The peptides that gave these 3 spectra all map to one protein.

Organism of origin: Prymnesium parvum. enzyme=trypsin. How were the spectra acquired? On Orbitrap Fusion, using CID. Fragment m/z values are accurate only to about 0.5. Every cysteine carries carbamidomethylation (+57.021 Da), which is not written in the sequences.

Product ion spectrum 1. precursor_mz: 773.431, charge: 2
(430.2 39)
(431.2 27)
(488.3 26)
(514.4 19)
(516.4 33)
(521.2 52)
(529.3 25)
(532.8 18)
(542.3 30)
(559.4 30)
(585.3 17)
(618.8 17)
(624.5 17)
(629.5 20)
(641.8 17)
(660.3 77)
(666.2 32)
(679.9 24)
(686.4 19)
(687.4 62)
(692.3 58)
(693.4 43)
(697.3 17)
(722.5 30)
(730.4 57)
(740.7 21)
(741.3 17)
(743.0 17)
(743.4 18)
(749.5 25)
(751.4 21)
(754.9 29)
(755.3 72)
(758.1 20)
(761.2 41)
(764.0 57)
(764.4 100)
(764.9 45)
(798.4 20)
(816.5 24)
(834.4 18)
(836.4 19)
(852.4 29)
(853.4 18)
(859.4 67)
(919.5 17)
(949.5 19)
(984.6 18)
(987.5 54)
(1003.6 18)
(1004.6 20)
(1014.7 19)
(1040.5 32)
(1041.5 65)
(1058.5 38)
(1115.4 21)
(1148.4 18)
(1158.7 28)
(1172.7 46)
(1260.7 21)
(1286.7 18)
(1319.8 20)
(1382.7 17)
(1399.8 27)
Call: LLFNAQETLQQLK
Confidence in the match: secure
Lower-ranked matches: none
Peak annotations: 430.2 [y7++], 488.3 [b4], 516.4 [y4], 542.3 [b5-NH3], 559.4 [b5], 629.5 [y5], 660.3 [y11++], 687.4 [b6], 730.4 [y6], 764.4 [precursor-H2O++], 798.4 [b7-H2O], 816.5 [b7], 859.4 [y7], 987.5 [y8], 1058.5 [y9], 1158.7 [b10], 1172.7 [y10], 1286.7 [b11], 1319.8 [y11], 1382.7 [b12-NH3], 1399.8 [b12]

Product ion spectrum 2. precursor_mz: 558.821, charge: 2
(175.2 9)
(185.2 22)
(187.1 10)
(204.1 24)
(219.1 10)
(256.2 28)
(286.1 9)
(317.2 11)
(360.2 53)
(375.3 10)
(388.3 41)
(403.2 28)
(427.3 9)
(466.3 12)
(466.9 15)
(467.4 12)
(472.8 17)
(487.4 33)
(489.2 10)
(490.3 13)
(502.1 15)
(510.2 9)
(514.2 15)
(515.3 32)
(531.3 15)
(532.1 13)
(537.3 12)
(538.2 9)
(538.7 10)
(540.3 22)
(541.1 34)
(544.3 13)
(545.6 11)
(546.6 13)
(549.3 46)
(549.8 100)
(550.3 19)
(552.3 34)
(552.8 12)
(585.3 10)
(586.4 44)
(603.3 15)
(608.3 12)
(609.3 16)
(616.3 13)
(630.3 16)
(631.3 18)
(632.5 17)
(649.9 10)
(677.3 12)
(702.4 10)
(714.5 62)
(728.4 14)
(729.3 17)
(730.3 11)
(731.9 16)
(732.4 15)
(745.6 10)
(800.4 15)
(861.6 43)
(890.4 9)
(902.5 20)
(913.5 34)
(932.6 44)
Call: SPAFQVVALGK
Confidence in the match: secure
Lower-ranked matches: none
Peak annotations: 185.2 [b2], 204.1 [y2], 256.2 [b3], 317.2 [y3], 375.3 [a4], 388.3 [y4], 403.2 [b4], 466.9 [y9++], 487.4 [y5], 515.3 [y10++], 531.3 [b5], 549.8 [precursor-H2O++], 586.4 [y6], 630.3 [b6], 714.5 [y7], 861.6 [y8], 913.5 [b9], 932.6 [y9]

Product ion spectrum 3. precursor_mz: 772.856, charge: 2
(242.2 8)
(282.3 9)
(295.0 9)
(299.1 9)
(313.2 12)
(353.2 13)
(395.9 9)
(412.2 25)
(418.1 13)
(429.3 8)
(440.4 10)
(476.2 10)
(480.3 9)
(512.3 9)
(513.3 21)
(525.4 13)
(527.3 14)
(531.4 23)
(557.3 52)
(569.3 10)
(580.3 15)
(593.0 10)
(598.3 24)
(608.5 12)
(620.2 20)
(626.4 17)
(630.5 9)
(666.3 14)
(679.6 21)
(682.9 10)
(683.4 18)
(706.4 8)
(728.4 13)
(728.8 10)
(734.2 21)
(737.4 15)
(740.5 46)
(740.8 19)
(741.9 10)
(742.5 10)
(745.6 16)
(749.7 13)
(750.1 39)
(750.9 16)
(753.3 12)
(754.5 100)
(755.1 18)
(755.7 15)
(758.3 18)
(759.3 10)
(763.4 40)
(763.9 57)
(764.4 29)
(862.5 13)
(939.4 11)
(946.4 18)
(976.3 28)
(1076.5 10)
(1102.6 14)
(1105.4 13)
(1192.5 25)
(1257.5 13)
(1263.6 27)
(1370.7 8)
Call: APIASENGANGCDLR
Confidence in the match: secure
Lower-ranked matches: none
Peak annotations: 282.3 [b3], 353.2 [b4], 412.2 [a5], 440.4 [b5], 569.3 [b6], 620.2 [y5], 666.3 [b7-NH3], 683.4 [b7], 734.2 [y6], 737.4 [y14++], 740.5 [b8], 763.9 [precursor-H2O++], 862.5 [y8], 976.3 [y9], 1105.4 [y10], 1192.5 [y11], 1257.5 [b13], 1263.6 [y12], 1370.7 [b14]

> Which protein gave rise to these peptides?
ubiquitinyl hydrolase 1 (AB1Y20_019635, A0AB34JUM4).